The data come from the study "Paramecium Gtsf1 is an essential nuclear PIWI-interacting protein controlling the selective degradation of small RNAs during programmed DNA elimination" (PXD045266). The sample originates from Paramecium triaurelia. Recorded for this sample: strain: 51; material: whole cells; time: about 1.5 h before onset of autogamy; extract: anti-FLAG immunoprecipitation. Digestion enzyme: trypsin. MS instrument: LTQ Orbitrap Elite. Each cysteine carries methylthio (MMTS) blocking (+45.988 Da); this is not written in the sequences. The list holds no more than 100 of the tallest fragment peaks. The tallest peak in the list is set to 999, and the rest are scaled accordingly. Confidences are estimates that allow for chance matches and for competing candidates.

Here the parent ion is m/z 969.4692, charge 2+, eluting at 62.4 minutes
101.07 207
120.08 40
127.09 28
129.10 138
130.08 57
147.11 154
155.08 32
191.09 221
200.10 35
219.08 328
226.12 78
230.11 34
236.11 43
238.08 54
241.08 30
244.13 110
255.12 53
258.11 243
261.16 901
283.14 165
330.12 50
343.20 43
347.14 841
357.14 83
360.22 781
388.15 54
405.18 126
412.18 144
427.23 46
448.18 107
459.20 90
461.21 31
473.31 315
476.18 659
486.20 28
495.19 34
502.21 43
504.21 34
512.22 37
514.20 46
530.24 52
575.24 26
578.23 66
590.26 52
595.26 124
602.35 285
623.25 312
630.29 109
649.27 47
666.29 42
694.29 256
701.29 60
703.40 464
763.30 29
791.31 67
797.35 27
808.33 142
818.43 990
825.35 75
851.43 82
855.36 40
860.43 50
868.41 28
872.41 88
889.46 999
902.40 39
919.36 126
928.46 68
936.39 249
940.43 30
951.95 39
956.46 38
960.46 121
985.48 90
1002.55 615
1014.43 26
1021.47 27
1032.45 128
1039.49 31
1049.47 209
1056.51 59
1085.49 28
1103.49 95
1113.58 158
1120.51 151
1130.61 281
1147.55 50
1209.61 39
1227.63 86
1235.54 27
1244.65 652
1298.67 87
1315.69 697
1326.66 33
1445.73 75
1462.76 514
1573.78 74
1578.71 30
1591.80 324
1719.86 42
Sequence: M(ox)AQEFANQLAN(deam)TEIVNK
Assignment confidence: 99%
Lower-ranked matches: -
Chemical formula: C82H132N22O30S
Precursor error: +2.0 ppm
Bond coverage: 15 of 16
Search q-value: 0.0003
Protein: Uncharacterized protein (PSON_ATCC_30995.1.T0880154, A0A8S1PVU4)
Residues: 308-324
Measured neutral mass: 1936.924 Da
Stretches of unproven order: M1-A2
Fragment annotation: 889.46 is y8; 818.43 is y7; 261.16 is y2; 347.14 is b3; 360.22 is y3; 1315.69 is y12; 476.18 is b4; 1244.65 is y11; 1002.55 is y9; 1462.76 is y13; 703.40 is y6; 219.08 is b2; 1591.80 is y14; 473.31 is y4; 623.25 is b5; 602.35 is y5; 1130.61 is y10; 694.29 is b6; 936.39 is b8; 258.11 is internal QE; 191.09 is a2; 1049.47 is b9; 101.07 is imm. Q; 283.14 is b3-CH4SO; 1113.58 is y10-NH3; 147.11 is y1; 1120.51 is b10; 412.18 is b4-CH4SO; 808.33 is b7; 1032.45 is b9-NH3; 405.18 is internal QEF; 919.36 is b8-NH3; 595.26 is a5; 960.46 is precursor-H2O++; 244.13 is y2-NH3; 630.29 is b6-CH4SO; 448.18 is a4; 1103.49 is b10-NH3; 1298.67 is y12-NH3; 1227.63 is y11-NH3; 851.43 is y15-H2O++; 1445.73 is y13-NH3; 1573.78 is y14-H2O; 791.31 is b7-NH3; 1056.51 is b10-CH4SO; 860.43 is y15++; 427.23 is internal ANQL; 343.20 is y3-NH3; 666.29 is a6; 1719.86 is y15; 120.08 is imm. F; 200.10 is internal AQ; 230.11 is internal QE-CO; 155.08 is b2-CH4SO; 461.21 is internal FANQ; 1578.71 is b14; 1235.54 is b11; 1021.47 is a9